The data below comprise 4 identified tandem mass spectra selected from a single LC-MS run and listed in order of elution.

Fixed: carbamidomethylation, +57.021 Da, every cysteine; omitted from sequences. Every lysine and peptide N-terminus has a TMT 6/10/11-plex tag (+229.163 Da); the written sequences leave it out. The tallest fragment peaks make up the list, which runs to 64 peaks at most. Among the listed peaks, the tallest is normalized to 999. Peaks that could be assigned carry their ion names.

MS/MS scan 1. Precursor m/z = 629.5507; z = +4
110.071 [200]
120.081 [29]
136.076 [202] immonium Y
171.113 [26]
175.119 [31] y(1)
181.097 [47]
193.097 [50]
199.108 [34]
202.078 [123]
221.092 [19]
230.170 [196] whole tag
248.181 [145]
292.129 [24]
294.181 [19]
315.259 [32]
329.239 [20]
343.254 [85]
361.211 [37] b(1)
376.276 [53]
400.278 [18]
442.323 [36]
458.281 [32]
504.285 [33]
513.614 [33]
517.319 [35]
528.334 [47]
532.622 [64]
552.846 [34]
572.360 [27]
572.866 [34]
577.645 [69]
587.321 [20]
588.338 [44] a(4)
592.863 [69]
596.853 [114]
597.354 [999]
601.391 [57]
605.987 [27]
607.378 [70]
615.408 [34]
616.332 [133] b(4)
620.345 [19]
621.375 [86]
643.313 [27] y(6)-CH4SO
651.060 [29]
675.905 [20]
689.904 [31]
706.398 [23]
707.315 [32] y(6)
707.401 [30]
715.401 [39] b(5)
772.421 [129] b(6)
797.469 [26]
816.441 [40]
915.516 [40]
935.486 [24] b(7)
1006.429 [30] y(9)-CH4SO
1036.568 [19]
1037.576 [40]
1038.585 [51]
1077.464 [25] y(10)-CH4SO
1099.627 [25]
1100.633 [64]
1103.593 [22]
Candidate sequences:
- MPSAVGYQPTLASEM(ox)GAM(ox)QER 0.90
Modified residues: oxidation on M15 and oxidation on M18; Precursor mass error: -0.7 ppm; Share of listed intensity explained: 22%; Stretches of unproven order: P2-A4, Q8-M15, G16-E20

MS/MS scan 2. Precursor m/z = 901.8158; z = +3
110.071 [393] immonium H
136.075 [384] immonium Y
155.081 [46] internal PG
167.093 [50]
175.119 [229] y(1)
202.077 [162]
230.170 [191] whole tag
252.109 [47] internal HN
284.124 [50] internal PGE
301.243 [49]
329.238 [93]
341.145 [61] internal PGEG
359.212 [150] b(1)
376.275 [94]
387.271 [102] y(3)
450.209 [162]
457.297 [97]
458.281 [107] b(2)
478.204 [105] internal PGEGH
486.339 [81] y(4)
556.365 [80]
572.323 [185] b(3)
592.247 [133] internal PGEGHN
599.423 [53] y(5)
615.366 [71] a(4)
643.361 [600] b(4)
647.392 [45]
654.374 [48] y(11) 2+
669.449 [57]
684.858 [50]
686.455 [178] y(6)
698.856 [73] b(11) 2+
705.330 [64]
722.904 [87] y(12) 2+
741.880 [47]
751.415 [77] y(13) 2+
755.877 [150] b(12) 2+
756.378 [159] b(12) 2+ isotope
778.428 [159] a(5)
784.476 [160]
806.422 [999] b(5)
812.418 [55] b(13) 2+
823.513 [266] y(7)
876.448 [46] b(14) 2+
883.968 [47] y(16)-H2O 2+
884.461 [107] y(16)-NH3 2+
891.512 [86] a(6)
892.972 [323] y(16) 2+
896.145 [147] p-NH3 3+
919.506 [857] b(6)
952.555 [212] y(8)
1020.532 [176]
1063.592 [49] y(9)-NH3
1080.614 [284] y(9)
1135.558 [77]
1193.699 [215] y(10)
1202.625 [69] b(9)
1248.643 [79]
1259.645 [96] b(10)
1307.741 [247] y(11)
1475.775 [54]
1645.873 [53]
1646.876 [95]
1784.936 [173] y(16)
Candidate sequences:
- EVNAYIPGEGHNLQEHSIVLVR 0.99
Modified residues: only the fixed ones; Precursor mass error: -3.2 ppm; Share of listed intensity explained: 82%; Stretches of unproven order: P7-E9, L20-V21

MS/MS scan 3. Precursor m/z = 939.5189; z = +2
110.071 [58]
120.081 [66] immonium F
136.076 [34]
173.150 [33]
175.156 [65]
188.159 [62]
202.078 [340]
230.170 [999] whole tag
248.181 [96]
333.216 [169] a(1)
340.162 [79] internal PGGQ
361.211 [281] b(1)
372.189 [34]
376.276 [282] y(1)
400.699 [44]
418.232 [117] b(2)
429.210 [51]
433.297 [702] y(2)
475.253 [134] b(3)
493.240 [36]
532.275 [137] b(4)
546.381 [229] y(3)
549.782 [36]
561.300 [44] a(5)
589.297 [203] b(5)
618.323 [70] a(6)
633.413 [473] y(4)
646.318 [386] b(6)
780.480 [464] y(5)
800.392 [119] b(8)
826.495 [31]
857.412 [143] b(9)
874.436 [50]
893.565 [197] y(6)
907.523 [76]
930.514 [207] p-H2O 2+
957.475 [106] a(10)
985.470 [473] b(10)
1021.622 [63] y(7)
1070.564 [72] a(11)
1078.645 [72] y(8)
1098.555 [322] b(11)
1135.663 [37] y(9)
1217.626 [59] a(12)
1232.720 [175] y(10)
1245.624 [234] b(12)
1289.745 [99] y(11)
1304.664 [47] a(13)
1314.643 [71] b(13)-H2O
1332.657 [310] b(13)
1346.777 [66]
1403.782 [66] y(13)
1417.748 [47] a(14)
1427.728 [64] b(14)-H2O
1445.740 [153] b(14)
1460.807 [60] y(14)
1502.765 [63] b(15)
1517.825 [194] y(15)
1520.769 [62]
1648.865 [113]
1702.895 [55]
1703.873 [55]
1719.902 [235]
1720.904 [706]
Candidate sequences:
- MGGGGGPGGQIFSIGK 0.99
Modified residues: only the fixed ones; Precursor mass error: -0.1 ppm; Share of listed intensity explained: 78%; Stretches of unproven order: none

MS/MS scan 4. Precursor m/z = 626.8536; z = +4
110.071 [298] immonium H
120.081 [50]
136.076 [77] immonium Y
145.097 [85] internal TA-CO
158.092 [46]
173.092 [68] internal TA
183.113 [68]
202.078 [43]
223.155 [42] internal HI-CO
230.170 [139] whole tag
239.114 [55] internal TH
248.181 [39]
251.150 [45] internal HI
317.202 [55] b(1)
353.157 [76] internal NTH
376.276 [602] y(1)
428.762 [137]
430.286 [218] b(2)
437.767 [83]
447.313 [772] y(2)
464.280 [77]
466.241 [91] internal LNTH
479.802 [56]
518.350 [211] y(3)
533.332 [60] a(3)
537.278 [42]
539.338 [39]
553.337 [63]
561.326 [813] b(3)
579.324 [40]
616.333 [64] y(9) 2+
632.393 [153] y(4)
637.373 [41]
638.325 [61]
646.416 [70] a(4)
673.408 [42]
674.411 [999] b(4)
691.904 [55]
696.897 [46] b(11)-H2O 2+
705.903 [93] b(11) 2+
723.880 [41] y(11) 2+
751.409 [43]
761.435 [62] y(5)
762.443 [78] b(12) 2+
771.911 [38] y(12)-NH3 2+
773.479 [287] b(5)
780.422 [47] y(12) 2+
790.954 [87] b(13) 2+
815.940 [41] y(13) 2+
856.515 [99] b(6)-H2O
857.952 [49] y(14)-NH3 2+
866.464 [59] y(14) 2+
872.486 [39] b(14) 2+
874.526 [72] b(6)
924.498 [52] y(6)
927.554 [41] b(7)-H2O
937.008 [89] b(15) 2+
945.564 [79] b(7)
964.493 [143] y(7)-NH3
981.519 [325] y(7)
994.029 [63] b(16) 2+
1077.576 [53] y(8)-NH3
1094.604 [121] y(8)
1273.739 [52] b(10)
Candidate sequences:
- SLMLVTALNTHIGYENAAK 0.99
Modified residues: only the fixed ones; Precursor mass error: -0.8 ppm; Share of listed intensity explained: 87%; Stretches of unproven order: N9-T10

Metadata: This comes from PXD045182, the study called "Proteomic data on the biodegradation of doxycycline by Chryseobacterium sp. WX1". Material from Chryseobacterium sp. P567 was analysed. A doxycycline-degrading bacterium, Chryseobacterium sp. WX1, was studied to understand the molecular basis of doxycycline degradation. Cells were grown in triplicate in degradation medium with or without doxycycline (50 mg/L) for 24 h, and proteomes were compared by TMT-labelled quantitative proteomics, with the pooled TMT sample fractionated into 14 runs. Experimental condition: strain: WX1; material: cells; time: 24 h; medium: doxycycline degradation medium. Proteins were proteolysed with trypsin. The measurements used Orbitrap Exploris 480 as the mass spectrometer and HCD for fragmentation.